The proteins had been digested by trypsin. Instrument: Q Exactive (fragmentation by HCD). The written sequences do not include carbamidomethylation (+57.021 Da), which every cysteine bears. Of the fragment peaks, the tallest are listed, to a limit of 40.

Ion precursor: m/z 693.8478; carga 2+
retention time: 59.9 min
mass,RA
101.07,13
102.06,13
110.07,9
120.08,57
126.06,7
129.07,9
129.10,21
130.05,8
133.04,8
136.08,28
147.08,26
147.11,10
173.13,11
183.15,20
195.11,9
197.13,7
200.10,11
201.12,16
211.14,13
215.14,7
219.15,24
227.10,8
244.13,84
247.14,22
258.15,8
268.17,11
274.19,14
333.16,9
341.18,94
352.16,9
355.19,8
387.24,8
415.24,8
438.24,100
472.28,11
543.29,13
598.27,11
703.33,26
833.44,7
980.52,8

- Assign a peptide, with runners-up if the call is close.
  VFPIGFQCPPPQ, probability 0.99

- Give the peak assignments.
  immonium Q at 101.07, immonium F at 120.08, y1-18 at 129.07, y1-17 at 130.05, immonium C(cam) at 133.04, y1 at 147.08, internal PI-28 at 183.15, internal PP at 195.11, internal PI at 211.14, a2 at 219.15, y2-17 at 227.10, y2 at 244.13, b2 at 247.14, internal PIG at 268.17, internal GFQ at 333.16, y3 at 341.18, internal FPIG at 415.24, y4 at 438.24, internal PIGFQ at 543.29, y5 at 598.27, internal PIGFQC at 703.33

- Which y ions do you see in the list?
  y1, y2, y3, y4 and y5.

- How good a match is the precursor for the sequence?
  Referenced to the computed m/z of 693.8474, the error is +0.6 ppm.

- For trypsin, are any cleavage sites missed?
  No, none.

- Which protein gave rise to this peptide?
  Bifunctional inhibitor/lipid-transfer protein/seed storage 2S albumin superfamily protein (At4g22490, Q9SUX0, Arabidopsis thaliana), residues 109 to 120.